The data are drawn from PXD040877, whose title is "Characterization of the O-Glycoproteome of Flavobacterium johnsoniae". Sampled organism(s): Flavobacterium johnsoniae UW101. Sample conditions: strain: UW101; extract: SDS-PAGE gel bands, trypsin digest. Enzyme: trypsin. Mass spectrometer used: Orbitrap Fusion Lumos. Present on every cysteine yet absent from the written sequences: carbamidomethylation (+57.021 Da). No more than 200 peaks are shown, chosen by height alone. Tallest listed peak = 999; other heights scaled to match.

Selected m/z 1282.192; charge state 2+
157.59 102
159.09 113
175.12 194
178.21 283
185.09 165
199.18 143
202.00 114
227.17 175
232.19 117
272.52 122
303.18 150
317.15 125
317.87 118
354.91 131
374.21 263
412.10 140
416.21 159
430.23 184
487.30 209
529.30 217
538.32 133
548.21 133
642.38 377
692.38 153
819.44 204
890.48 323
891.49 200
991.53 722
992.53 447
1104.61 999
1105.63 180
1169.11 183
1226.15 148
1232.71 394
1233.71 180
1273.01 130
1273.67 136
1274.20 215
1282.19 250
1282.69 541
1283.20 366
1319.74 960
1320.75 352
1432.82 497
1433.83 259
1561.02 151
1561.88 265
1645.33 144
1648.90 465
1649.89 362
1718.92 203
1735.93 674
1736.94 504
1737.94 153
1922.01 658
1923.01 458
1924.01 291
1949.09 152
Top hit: ILTTNVWSSELSKLTANAFLAQR, probability 0.99
Elemental formula: C115H187N31O35
Calculated mass: 2562.3806 Da
Cleavages seen: 16 of 22
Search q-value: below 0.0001
Protein match: UDP-glucose 6-dehydrogenase (Fjoh_0358, A5FN20)
Position in protein: 209-231
Neutral mass: 2562.369 Da
Stretches of unproven order: T3-V6, N17-F19
Fragment ions: y1 = 175.12; y2 = 303.18; y3 = 374.21; y4 = 487.30; y7 = 819.44; y8 = 890.48; y9 = 991.53; y10 = 1104.61; y11 = 1232.71; y12 = 1319.74; y13 = 1432.82; y14 = 1561.88; y15 = 1648.90; y16 = 1735.93; y17 = 1922.01; y21++ = 1169.11; b2 = 227.17; b6 = 642.38; a2 = 199.18; parent-NH3++ = 1273.67; parent++ = 1282.19; int TTN = 317.15; int TTNV = 416.21; int LTTN = 430.23; imm. W = 159.09; y8 13C = 891.49; y9 13C = 992.53; y11 13C = 1233.71; parent++ 13C = 1282.69; parent++ 13C2 = 1283.20; y12 13C = 1320.75; y13 13C = 1433.83; y16 13C = 1736.94; y16 13C2 = 1737.94; y17 13C = 1923.01; y17 13C2 = 1924.01